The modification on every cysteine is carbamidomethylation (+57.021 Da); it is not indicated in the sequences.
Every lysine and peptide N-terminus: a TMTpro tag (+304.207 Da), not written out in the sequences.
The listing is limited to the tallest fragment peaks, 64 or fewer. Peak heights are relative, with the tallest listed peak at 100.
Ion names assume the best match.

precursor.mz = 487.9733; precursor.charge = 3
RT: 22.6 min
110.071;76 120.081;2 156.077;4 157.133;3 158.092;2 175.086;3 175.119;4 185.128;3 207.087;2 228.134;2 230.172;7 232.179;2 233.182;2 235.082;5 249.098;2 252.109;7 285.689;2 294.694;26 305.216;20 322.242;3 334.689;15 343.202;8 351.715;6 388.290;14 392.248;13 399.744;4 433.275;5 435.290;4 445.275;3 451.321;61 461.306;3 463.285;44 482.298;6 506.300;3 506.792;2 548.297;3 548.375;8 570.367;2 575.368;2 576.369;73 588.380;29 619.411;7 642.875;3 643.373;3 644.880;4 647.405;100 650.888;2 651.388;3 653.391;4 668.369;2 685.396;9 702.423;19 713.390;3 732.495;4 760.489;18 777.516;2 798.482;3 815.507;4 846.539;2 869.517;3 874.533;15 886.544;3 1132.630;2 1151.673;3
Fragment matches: y(1)+ (451.321), y(2)+ (588.380), y(2)++ (294.694), y(3)+ (702.423), y(3)++ (351.715), y(4)+ (815.507), y(5)+ (886.544), b(1)+ (392.248), b(2)+ (463.285), b(3)+ (576.369), b(4)+ (647.405), b(5)+ (760.489), b(6)+ (874.533), b(7)++ (506.300), y(2)-H2O+ (570.367), y(3)-NH3+ (685.396), y(3)-NH3++ (343.202), y(4)-NH3+ (798.482), y(4)-NH3++ (399.744), y(5)-NH3+ (869.517), b(2)-H2O+ (445.275), a(2)+ (435.290), a(3)+ (548.375), a(4)+ (619.411), a(5)+ (732.495), a(6)+ (846.539), p-NH3+++ (482.298), AL-CO internal (157.133), AL internal (185.128), IN internal (228.134), NH internal (252.109), H immonium (110.071), intact tag (305.216)
Best candidate: SALAINHK (high, 99%)
Modifications: only the fixed ones | Theoretical neutral mass: 1460.8960 Da | Matched intensity: 83% | Bond coverage: 7 of 7 | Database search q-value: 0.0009 | Neutral mass: 1460.898 Da | Peptide ends: one end was not made by the enzyme

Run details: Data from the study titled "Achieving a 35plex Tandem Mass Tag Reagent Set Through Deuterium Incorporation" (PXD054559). This sample is of Homo sapiens origin. Experimental condition: material: cells. Cleavage enzyme: trypsin. Fragmentation used: HCD.